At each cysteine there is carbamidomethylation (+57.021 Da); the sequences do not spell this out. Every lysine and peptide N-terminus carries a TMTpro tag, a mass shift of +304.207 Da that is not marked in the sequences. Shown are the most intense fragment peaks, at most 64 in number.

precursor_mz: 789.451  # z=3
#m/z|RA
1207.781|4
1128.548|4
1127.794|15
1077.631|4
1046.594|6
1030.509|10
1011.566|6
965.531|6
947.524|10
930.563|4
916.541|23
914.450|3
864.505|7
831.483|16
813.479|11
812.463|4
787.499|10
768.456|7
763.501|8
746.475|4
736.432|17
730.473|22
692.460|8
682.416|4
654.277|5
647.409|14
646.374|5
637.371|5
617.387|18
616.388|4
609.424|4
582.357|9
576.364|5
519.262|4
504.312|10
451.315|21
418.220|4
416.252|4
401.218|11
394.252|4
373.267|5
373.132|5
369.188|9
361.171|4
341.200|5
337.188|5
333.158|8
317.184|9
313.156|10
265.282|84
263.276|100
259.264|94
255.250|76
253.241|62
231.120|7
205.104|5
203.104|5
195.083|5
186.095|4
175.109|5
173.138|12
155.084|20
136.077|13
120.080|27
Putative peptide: QALLGEIVDISCAQLK
Assignment confidence: good
Share of listed intensity explained: 13%
Cleavages seen: 8 of 15
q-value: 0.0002
Precursor neutral mass: 2365.331 Da
Order not shown by the fragments: Q1-A2, I7-C12, Q14-L15
Labelled peaks: y1 at 451.315, y3 at 692.460, y4 at 763.501, b2 at 504.312, b3 at 617.387, b4 at 730.473, b5 at 787.499, b6 at 916.541, y4-NH3 at 746.475

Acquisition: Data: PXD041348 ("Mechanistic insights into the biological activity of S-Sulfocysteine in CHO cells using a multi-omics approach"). This sample is of Cricetulus griseus origin. The peptides come from proteins digested with trypsin. Spectra were acquired on timsTOF Pro.